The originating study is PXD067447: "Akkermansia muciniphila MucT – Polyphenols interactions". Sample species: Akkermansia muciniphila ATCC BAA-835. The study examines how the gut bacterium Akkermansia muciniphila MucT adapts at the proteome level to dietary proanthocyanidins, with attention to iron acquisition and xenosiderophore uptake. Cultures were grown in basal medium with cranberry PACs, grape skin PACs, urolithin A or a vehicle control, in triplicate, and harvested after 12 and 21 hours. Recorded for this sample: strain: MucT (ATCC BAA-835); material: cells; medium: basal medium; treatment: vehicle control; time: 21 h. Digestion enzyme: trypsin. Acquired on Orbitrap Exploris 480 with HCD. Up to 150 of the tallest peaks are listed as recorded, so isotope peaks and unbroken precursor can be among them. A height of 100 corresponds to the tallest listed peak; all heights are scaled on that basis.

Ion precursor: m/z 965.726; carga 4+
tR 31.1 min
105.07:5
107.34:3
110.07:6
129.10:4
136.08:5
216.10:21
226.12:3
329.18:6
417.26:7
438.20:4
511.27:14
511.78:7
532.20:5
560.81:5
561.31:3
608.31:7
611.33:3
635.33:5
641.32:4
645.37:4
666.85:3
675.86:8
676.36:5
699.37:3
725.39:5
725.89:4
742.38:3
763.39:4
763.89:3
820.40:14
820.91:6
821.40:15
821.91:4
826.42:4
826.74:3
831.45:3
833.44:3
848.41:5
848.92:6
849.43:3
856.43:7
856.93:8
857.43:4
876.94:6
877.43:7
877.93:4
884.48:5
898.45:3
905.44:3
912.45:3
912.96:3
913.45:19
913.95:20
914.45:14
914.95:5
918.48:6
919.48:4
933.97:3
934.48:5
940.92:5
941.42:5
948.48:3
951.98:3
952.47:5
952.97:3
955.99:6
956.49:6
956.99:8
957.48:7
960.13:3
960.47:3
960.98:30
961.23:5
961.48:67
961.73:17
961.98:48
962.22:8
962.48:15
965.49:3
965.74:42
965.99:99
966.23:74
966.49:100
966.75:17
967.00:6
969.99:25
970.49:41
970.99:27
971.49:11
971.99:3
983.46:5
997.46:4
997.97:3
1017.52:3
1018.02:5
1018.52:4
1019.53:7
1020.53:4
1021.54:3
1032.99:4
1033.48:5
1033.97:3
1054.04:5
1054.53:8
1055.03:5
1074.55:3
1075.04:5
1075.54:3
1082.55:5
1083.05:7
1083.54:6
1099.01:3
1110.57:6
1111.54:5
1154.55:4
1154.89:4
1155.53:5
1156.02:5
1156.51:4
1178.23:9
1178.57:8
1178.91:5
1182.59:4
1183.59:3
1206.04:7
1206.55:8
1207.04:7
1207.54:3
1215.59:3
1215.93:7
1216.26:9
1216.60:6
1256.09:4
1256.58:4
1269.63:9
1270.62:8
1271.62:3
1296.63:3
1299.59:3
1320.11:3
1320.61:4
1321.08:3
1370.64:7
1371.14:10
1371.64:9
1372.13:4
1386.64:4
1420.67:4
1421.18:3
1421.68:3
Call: SQLAEKAGVHVTEVTNMAIWGNHSSTQYPDFTNAR, probability 90%
PTMs: none; Chemical formula: C167H255N49O55S; Monoisotopic mass: 3858.8384 Da; Cleavages seen: 17 of 34; Protein: Malate dehydrogenase (mdh, B2UKY5); Precursor neutral mass: 3858.875 Da
Labelled peaks:
b2 216.10
y7 isotope 821.40
y7 820.40
b10++ 511.27
y24++ isotope 1371.14
y33+++ 2nd isotope 1216.26
y24++ 2nd isotope 1371.64
y21++ isotope 1206.55
b13++ 675.86
y5 608.31
y24++ 1370.64
b10++ isotope 511.78
y21++ 1206.04
y33+++ isotope 1215.93
y21++ 2nd isotope 1207.04
b3 329.18
immonium H 110.07
y33+++ 3rd isotope 1216.60
y20++ isotope 1156.02
y16++ isotope 941.42
immonium Y 136.08
b9 884.48
y20++ 1155.53
b11++ 560.81
b13++ isotope 676.36
b14++ 725.39
y8 983.46
b18++ isotope 934.48
y16++ 940.92
y23++ isotope 1320.61
y17++ 997.46
y18++ 1032.99
y12 1386.64
y24++ 3rd isotope 1372.13
b14++ isotope 725.89
y17++ isotope 997.97
b20-H2O++ 1074.55
b12++ 611.33
y33+++ 1215.59
b17++ 898.45
b18++ 933.97
b13-H2O++ 666.85
b11++ isotope 561.31
y21++ 3rd isotope 1207.54
y11 1299.59
y23++ 1320.11